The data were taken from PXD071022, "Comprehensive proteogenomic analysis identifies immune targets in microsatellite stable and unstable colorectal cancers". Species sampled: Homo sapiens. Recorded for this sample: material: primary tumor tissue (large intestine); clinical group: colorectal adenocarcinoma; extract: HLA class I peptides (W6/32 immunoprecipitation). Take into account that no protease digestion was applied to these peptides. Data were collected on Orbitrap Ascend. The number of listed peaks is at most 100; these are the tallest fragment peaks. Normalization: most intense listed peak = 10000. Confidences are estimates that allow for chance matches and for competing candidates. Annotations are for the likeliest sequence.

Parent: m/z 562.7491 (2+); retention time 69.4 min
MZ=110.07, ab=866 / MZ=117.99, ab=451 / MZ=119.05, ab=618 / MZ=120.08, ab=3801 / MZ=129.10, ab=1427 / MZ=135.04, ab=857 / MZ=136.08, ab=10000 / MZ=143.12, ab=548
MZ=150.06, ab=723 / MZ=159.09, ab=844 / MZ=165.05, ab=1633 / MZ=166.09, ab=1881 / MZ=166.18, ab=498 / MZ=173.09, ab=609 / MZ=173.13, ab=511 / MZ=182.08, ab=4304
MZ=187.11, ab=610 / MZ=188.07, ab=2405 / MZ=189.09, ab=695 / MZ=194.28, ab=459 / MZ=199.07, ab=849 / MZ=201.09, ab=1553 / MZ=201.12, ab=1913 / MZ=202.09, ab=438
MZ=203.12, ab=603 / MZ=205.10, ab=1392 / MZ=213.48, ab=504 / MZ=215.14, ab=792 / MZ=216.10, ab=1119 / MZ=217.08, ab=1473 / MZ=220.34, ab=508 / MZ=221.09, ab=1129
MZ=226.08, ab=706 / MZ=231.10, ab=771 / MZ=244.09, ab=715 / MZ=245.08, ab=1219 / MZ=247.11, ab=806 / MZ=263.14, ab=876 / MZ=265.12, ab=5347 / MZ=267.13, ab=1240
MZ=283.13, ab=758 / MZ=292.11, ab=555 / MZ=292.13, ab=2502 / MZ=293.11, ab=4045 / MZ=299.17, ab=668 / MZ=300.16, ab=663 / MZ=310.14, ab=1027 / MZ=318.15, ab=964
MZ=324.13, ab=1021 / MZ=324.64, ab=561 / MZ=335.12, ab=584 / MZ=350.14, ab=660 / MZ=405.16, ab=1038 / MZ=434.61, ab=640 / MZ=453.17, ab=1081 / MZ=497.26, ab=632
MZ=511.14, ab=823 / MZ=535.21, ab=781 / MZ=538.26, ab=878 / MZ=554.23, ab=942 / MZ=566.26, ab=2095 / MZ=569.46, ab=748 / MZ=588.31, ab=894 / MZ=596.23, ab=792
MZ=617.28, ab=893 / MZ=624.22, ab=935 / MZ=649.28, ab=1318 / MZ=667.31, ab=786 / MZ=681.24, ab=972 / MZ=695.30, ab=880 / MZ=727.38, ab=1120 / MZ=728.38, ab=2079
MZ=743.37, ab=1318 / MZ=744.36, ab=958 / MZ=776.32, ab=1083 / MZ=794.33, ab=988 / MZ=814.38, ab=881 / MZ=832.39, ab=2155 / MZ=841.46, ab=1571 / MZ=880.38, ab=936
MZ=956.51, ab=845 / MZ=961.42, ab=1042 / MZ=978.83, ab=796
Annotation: 166.09 is y1 +F, 267.13 is y2 +T, 588.31 is y5 +AHI, 832.39 is y7 +ED, 961.42 is y8 +E, 293.11 is b2 +YE, 814.38 is y7-H2O, 265.12 is a2, 324.13 is int(DAH), 453.17 is int(EDAH), 110.07 is imm. H, 120.08 is imm. F, 136.08 is imm. Y
Leading candidate: YEEDAHITF
Conf.: 0.98
Chemical formula: C51H69N11O18
Calculated mass: 1123.4822 Da
Share of listed intensity explained: 33%
Bonds covered: 5 of 8
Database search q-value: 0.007
Precursor neutral mass: 1123.484 Da